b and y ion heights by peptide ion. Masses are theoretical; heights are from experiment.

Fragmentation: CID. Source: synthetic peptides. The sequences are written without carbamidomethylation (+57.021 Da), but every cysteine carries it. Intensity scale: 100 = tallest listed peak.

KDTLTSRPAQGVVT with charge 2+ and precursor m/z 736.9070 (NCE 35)
677.378/100 <b13^2>
627.844/64 <b12^2>
802.442/16 <b7>
458.261/15 <b4>
1015.553/15 <y10>
914.505/11 <y9>
578.309/9 <b11^2>
671.372/9 <y7>
1229.685/9 <y12>
1344.712/8 <y13>
549.799/6 <b10^2>
970.532/6 <b9>
559.309/5 <b5>
615.346/5 <y12^2>
827.473/5 <y8>
1254.680/5 <b12>
244.129/4 <b2>
574.320/4 <y6>
646.341/4 <b6>
1098.590/4 <b10>
1128.637/4 <y11>
672.859/3 <y13^2>
345.177/2 <b3>
503.282/2 <y5>
564.822/2 <y11^2>
485.769/1 <b9^2>
1155.612/1 <b11>

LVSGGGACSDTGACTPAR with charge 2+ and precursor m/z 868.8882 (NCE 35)
762.812/100 <y16^2>
1195.483/41 <y11>
1035.452/32 <y10>
833.393/29 <y8>
732.346/27 <y7>
604.287/23 <y5>
343.209/21 <y3>
719.296/18 <y15^2>
444.257/16 <y4>
948.420/16 <y9>
904.383/12 <b10>
1394.568/12 <b15>
675.324/10 <y6>
1266.520/10 <y12>
1323.542/9 <y13>
1133.489/8 <b13>
1293.520/8 <b14>
1524.617/8 <y16>
1005.431/7 <b11>
702.324/6 <b8>
1380.563/6 <y14>
542.293/5 <b7>
690.785/5 <y14^2>
1437.585/5 <y15>
812.346/4 <y17^2>
789.356/3 <b9>
1562.657/3 <b17>
598.245/2 <y11^2>
1062.452/2 <b12>
471.256/1 <b6>
662.274/1 <y13^2>

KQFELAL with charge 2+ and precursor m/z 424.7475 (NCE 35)
717.393/100 <b6>
646.356/31 <b5>
359.200/30 <b6^2>
132.102/19 <y1>
203.139/14 <y2>
533.272/8 <b4>
316.223/5 <y3>
592.334/5 <y5>
404.229/4 <b3>
445.266/4 <y4>
257.161/2 <b2>
323.682/1 <b5^2>

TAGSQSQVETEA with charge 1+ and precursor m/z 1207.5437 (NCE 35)
1118.496/100 <b11>
759.363/40 <b8>
888.406/31 <b9>
989.453/30 <b10>
1035.459/14 <y10>
660.295/9 <b7>
978.437/4 <y9>
449.188/3 <y4>
763.347/3 <y7>
891.405/3 <y8>
445.204/1 <b5>